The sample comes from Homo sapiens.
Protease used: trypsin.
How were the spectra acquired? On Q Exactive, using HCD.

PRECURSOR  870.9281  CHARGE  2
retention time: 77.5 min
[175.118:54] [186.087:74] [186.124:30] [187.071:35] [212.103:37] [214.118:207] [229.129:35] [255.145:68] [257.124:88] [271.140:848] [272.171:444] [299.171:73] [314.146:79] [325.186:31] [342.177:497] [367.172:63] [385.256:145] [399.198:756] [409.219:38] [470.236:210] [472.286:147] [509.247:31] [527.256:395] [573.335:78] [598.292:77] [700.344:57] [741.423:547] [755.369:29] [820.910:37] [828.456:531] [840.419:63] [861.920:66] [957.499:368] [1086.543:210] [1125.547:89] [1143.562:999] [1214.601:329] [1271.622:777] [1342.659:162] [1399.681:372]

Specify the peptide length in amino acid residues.
Residues: 19.

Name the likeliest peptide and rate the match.
1. [+43.0058]-GLGAGAGAGEESPATSLPR: very likely

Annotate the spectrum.
175.118: y1, 186.087: int(GAG), 186.124: a2, 187.071: int(GE), 214.118: b2, 255.145: y2-NH3, 257.124: int(GAGA), 271.140: b3, 272.171: y2, 299.171: int(LGAG), 342.177: b4, 385.256: y3, 399.198: b5, 470.236: b6, 472.286: y4, 509.247: b7-H2O, 527.256: b7, 573.335: y5, 598.292: b8, 700.344: y15²⁺, 741.423: y7, 755.369: y17-H2O²⁺, 820.910: y18²⁺, 828.456: y8, 861.920: p-H2O²⁺, 957.499: y9, 1086.543: y10, 1125.547: y11-H2O, 1143.562: y11, 1214.601: y12, 1271.622: y13, 1342.659: y14, 1399.681: y15